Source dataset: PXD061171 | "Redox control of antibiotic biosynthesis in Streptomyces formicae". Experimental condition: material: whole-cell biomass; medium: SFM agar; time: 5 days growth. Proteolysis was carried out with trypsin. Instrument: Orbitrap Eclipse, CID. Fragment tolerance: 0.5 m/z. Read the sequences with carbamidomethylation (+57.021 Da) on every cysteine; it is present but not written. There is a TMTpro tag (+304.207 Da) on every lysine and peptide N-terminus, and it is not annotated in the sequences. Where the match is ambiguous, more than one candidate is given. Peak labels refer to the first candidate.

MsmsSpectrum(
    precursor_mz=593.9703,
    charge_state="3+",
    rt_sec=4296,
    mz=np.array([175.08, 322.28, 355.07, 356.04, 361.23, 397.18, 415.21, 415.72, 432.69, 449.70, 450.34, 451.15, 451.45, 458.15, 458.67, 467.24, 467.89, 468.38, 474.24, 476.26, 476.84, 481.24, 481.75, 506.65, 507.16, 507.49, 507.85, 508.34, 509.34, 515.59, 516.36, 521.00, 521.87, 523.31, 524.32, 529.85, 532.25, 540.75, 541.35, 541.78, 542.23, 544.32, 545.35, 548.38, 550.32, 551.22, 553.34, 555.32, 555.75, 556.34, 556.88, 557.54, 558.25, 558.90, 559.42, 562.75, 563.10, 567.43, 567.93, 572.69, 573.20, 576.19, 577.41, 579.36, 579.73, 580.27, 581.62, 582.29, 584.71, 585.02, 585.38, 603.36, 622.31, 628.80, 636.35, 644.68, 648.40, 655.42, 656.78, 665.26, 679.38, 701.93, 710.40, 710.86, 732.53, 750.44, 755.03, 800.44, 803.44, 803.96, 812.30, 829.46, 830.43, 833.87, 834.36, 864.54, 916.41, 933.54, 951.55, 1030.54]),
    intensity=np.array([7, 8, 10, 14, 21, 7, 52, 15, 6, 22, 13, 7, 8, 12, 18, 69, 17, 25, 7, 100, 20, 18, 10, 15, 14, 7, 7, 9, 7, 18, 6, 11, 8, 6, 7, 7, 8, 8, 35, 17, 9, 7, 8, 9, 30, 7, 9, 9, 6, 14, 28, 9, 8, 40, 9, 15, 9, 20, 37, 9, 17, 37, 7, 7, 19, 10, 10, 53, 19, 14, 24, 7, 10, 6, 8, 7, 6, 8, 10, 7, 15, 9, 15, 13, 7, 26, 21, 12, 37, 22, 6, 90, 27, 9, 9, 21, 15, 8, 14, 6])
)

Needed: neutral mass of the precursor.
M = (m/z − 1.00728) × 3 = 1778.889 Da.

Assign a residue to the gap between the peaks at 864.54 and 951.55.
That is a gap of 87.01, so it matches serine (S) (residue mass 87.03).

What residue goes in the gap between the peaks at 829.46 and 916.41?
The two peaks differ by 86.95; this matches serine (S), residue mass 87.03.

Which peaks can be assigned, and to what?
175.08 = y1 +R, 361.23 = y2 +W, 474.24 = y3 +L, 603.36 = y4 +E, 829.46 = y6 +PE, 415.21 = y6²⁺, 916.41 = y7 +S, 458.67 = y7²⁺, 579.73 = y10²⁺ +GAN, 656.78 = y12²⁺ +PG, 622.31 = b3 +YPG, 679.38 = b4 +G, 750.44 = b5 +A, 864.54 = b6 +N, 432.69 = b6²⁺, 951.55 = b7 +S, 476.26 = b7²⁺, 710.40 = b11²⁺, 803.44 = b12²⁺ +W, 585.38 = y4-H2O, 933.54 = b7-H2O, 467.24 = b7-H2O²⁺, 830.43 = y6 iso1

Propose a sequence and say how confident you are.
YPGGANSPEELWR
Probability: 0.99
Close rivals: n/a

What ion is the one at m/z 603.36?
m/z 603.36 corresponds to y4, i.e. the last 4 residues (ELWR), charge 1+.

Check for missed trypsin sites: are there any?
No.

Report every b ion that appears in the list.
b3, b4, b5, b6, b7, b11 and b12.

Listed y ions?
y1, y2, y3, y4, y6, y7, y10 and y12.